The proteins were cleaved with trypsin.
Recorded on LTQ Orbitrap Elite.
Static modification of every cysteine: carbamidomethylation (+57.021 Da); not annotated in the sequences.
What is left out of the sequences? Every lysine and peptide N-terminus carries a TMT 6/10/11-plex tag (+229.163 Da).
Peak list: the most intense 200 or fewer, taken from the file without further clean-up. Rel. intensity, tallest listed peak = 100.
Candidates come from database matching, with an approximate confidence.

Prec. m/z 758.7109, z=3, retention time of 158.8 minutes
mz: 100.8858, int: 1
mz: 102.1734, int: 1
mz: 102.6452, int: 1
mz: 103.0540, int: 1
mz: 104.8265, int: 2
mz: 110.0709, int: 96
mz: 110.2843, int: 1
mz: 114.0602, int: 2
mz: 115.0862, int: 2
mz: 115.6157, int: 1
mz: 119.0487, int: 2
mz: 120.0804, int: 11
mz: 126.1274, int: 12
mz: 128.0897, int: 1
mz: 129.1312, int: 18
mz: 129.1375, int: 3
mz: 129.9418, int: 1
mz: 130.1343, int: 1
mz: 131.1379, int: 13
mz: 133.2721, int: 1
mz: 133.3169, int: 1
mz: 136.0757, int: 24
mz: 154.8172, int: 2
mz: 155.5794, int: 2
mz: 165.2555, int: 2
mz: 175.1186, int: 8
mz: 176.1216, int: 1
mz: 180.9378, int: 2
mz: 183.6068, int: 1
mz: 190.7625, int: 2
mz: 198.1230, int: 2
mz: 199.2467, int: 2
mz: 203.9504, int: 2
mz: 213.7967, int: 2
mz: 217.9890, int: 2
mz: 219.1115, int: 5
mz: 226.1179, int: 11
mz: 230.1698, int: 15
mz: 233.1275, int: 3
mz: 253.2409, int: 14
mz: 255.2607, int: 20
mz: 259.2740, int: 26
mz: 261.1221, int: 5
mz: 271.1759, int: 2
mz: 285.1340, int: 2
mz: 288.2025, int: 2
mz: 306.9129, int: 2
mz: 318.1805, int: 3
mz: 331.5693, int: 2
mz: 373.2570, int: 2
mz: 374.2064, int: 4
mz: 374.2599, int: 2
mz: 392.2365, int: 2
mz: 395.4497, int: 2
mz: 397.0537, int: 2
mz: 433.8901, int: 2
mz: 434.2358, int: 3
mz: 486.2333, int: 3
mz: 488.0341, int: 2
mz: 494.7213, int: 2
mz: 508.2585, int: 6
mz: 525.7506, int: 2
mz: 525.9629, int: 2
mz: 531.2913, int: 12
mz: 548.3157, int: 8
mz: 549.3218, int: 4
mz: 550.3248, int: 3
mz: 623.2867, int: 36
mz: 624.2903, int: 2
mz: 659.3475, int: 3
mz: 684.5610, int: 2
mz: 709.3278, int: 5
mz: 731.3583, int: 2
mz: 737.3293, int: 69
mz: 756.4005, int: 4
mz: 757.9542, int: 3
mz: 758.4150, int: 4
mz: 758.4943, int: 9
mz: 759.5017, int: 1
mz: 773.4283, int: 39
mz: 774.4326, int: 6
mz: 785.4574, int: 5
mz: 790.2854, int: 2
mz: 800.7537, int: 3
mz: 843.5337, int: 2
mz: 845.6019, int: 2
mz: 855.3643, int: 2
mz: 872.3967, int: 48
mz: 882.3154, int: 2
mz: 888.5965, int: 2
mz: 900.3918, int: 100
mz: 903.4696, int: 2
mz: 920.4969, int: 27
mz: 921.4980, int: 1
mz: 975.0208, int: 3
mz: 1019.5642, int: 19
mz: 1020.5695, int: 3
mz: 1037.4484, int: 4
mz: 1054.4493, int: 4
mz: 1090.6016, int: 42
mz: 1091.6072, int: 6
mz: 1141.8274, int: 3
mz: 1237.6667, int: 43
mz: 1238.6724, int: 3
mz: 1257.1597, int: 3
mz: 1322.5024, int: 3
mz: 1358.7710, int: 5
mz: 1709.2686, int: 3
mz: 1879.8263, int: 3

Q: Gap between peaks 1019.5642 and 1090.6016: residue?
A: Gap of 71.0374 observed, consistent with residue mass 71.0371 for alanine (A).

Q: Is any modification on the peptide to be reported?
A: No modification to report.

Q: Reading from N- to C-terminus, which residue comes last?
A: Residue: arginine (R).

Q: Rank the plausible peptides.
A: YDDNYHFAVFPQPYLR (confidence 99%)

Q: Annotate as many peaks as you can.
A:
- imm. H, 110.07
- imm. F, 120.08
- tag reporter, 126.13
- tag reporter, 129.13
- tag reporter, 129.14
- tag reporter, 130.13
- tag reporter, 131.14
- imm. Y, 136.08
- y1, 175.12
- y1 iso1, 176.12
- internal-PQ-CO, 198.12
- internal-FA, 219.11
- internal-PQ, 226.12
- cleaved tag, 230.17
- internal-PY-CO, 233.13
- internal-PY, 261.12
- y2-NH3, 271.18
- internal-HF, 285.13
- y2, 288.20
- internal-FAV, 318.18
- internal-PYL, 374.21
- y3-NH3, 434.24
- internal-PQPY, 486.23
- b2, 508.26
- y4-NH3, 531.29
- y4, 548.32
- y4 iso1, 549.32
- y4 iso2, 550.32
- b3, 623.29
- b3 iso1, 624.29
- y5-NH3, 659.35
- b4, 737.33
- y6-NH3, 756.40
- y6, 773.43
- y6 iso1, 774.43
- a5, 872.40
- b5, 900.39
- y7-NH3, 903.47
- y7, 920.50
- y7 iso1, 921.50
- y8, 1019.56
- y8 iso1, 1020.57
- b6, 1037.45
- y9, 1090.60
- y9 iso1, 1091.61
- y10, 1237.67
- y10 iso1, 1238.67

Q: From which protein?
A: Uncharacterized protein (MGAL_10B016439, A0A8B6GYH3), residues 79 to 94.

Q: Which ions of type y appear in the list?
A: y1, y2, y4, y6, y7, y8, y9 and y10.